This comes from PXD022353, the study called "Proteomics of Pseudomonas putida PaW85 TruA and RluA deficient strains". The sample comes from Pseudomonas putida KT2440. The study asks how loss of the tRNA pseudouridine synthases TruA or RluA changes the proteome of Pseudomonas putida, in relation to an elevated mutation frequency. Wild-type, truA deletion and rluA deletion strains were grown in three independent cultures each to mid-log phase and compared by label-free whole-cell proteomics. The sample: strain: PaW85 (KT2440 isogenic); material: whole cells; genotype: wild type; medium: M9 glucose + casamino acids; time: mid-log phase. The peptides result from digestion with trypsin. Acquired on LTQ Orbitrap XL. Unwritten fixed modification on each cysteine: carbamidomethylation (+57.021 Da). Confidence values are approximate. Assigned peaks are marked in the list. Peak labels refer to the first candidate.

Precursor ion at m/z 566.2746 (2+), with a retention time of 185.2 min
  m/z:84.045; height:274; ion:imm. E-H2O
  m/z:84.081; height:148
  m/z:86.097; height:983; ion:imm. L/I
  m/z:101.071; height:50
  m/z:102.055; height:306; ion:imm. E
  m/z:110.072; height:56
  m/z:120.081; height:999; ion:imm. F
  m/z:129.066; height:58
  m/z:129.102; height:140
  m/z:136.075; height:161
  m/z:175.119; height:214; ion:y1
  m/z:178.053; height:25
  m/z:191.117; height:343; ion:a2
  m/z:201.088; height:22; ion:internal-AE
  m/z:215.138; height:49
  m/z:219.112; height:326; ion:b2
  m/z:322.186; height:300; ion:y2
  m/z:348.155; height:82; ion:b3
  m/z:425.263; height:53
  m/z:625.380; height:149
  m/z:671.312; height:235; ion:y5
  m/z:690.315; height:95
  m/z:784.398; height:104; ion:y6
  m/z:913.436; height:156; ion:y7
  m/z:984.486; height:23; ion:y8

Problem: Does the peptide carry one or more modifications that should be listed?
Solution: No.

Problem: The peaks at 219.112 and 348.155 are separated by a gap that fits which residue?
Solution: The match is glutamate (E): gap 129.043, residue mass 129.043.

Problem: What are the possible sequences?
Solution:
1. FAELSFDFR | confident

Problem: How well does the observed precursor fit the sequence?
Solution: Theoretical m/z 566.2771; mass error -4.4 ppm.

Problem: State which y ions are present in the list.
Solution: y1, y2, y5, y6, y7 and y8.

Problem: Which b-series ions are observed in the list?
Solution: b2 and b3.